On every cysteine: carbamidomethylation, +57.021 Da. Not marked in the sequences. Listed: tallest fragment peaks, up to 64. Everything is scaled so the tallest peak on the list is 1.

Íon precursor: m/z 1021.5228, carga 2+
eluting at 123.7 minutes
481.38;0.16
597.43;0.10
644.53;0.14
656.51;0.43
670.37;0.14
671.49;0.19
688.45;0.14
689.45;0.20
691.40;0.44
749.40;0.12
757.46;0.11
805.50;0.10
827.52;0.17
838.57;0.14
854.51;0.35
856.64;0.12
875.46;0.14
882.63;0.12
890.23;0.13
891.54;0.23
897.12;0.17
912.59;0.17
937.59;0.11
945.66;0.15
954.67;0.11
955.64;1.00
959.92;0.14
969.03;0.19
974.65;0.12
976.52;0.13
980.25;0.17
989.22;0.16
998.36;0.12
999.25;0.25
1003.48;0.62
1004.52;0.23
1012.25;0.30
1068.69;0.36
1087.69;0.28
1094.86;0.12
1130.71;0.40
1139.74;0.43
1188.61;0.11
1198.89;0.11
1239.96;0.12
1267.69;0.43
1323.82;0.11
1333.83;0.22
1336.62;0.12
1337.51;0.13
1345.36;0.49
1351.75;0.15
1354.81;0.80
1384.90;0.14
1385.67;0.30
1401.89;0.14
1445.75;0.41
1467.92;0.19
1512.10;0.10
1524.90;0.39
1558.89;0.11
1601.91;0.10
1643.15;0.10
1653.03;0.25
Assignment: FLEGAGLSQAITYSLTNEK, 99%
PTMs: none | Elemental formula: C91H144N22O31
Fragment matches: 688.45 is b7 | 691.40 is y6 | 757.46 is b8-H2O | 854.51 is y7 | 891.54 is y17²⁺ | 937.59 is y8-H2O | 955.64 is y8 | 974.65 is b10 | 1068.69 is y9 | 1087.69 is b11 | 1139.74 is y10 | 1188.61 is b12 | 1267.69 is y11 | 1323.82 is a13 | 1333.83 is b13-H2O | 1351.75 is b13 | 1354.81 is y12 | 1467.92 is y13 | 1524.90 is y14 | 1653.03 is y16 or b16

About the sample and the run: The sample was prepared from Bacillus subtilis subsp. subtilis str. 168. The sample: strain: 168 trp+; material: cells; extract: trypsin digest; method: LTQ Orbitrap Elite, CID. Protease for the digest: trypsin. Which fragmentation method? CID. Low-resolution MS/MS; allow 0.5 m/z on fragment masses.